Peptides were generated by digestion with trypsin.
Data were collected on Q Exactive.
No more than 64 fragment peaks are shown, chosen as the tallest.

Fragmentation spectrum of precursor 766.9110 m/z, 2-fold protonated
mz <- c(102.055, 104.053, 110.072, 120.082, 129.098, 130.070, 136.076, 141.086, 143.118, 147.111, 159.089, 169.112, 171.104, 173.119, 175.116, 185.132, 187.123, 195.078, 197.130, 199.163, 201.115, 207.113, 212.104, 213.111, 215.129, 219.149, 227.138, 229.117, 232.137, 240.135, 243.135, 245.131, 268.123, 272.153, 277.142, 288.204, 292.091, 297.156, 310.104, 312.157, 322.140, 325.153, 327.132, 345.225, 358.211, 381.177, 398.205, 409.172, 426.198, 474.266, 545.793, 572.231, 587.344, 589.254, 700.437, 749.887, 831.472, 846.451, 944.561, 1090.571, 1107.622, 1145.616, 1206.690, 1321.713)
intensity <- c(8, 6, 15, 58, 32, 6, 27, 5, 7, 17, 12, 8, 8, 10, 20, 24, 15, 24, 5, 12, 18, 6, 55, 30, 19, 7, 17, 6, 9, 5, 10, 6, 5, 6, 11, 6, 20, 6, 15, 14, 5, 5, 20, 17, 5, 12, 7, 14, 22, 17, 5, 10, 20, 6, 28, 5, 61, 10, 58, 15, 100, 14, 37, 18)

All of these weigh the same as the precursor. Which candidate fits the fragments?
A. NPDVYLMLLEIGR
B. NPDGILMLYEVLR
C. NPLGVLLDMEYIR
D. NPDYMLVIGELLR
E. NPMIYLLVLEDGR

NPDVYLMLLEIGR, listed as A. How many b and y ions match? 15 for A, 6 for B, 4 for C, 8 for D and 4 for E.

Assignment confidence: 99%
Peak annotations: 1107.622 y9; 831.472 y7; 944.561 y8; 212.104 b2; 1206.690 y10; 700.437 y6; 136.076 imm Y; 195.078 b2-NH3; 426.198 b4; 327.132 b3; 587.344 y5; 175.116 y1; 1321.713 y11; 345.225 y3; 474.266 y4; 310.104 b3-NH3; 312.157 internal-PDV; 409.172 b4-NH3; 572.231 b5-NH3; 243.135 internal-LE; 232.137 y2; 102.055 imm E; 398.205 a4; 245.131 internal-LM; 589.254 b5; 104.053 imm M; 545.793 y9-NH3^2+